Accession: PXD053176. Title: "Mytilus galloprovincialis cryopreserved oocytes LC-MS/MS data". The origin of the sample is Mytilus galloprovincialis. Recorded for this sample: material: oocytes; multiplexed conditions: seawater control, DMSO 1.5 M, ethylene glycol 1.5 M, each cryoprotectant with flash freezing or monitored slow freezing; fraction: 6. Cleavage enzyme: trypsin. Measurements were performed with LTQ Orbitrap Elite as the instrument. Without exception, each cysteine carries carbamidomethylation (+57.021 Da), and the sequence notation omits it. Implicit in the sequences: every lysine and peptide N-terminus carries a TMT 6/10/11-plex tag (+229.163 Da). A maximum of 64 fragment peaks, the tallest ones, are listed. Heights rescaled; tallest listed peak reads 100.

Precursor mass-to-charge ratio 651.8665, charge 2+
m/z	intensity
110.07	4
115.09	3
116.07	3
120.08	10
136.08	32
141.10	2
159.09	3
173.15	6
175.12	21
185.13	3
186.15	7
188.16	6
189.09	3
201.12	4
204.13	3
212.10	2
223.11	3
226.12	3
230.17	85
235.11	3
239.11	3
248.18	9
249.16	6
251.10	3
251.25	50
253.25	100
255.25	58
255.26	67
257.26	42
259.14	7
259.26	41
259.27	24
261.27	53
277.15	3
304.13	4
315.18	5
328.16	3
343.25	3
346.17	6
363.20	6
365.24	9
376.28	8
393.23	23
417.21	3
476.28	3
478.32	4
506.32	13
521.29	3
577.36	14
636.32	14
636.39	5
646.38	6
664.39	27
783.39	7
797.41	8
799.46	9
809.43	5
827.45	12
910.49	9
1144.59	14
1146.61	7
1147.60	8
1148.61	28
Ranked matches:
1) YLASYISTR: confident, 99%
Modifications: only the fixed ones | Chemical formula: C57[13C]4H96N13[15N]O17 | Calculated mass: 1301.7182 Da | Mass error: +0.2 ppm | Cleavages seen: 7 of 8 | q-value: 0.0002 | Precursor neutral mass: 1301.718 Da | Order not shown by the fragments: S7-T8
Ion assignments:
- 136.08: Y immonium
- 175.12: y1
- 230.17: intact tag
- 259.14: y2-NH3
- 346.17: y3-NH3
- 363.20: y3
- 365.24: a1
- 393.23: b1
- 476.28: y4
- 478.32: a2
- 506.32: b2
- 577.36: b3
- 636.39: a4
- 646.38: b4-H2O
- 664.39: b4
- 797.41: y7
- 799.46: a5
- 809.43: b5-H2O
- 827.45: b5
- 910.49: y8